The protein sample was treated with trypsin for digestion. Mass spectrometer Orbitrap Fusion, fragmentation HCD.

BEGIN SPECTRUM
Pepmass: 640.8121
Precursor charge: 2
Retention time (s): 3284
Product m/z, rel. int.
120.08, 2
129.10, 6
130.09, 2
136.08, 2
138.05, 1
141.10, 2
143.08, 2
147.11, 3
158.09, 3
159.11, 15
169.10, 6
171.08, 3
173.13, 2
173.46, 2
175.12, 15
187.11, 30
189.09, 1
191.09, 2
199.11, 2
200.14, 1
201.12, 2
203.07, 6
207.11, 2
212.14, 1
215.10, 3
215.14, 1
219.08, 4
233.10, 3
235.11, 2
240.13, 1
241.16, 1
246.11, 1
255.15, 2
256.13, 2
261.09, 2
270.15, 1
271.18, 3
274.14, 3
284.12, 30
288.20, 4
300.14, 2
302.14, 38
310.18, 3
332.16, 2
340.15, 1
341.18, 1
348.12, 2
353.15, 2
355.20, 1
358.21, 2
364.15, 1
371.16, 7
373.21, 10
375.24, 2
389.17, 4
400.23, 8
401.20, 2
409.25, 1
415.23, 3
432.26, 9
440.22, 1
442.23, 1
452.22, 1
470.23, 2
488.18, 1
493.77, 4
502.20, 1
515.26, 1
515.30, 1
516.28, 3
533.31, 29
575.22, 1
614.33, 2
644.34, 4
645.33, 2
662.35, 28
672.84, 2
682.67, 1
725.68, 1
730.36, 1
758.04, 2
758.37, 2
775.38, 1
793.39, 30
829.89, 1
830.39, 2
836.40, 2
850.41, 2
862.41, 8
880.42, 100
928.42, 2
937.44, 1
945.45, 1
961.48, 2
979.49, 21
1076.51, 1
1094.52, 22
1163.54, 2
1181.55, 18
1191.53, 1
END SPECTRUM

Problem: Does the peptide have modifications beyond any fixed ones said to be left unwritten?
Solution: None.

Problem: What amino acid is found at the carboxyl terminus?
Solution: Residue: arginine (R).

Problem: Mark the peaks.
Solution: 158.09: y(1)-NH3, 159.11: a(2), 169.10: b(2)-H2O, 173.13: SL-CO internal, 175.12: y(1), 187.11: b(2), 191.09: SM-CO internal, 201.12: SL internal, 203.07: SD internal, 215.10: DV internal, 219.08: SM internal, 233.10: ME-CO internal, 246.11: TGS internal, 261.09: ME internal, 271.18: y(2)-NH3, 274.14: a(3), 284.12: b(3)-H2O, 288.20: y(2), 302.14: b(3), 348.12: SME internal, 358.21: y(3)-NH3, 373.21: a(4), 375.24: y(3), 389.17: SDVS internal, 401.20: b(4), 415.23: y(4)-NH3, 432.26: y(4), 470.23: b(5)-H2O, 515.30: y(5)-H2O, 516.28: y(5)-NH3, 533.31: y(5), 644.34: y(6)-H2O, 645.33: y(6)-NH3, 662.35: y(6), 775.38: y(7)-H2O, 793.39: y(7), 862.41: y(8)-H2O, 880.42: y(8), 961.48: y(9)-H2O, 979.49: y(9), 1076.51: y(10)-H2O, 1094.52: y(10), 1163.54: y(11)-H2O, 1181.55: y(11)

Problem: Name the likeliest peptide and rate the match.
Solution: VSDVSMETGSLR (0.99)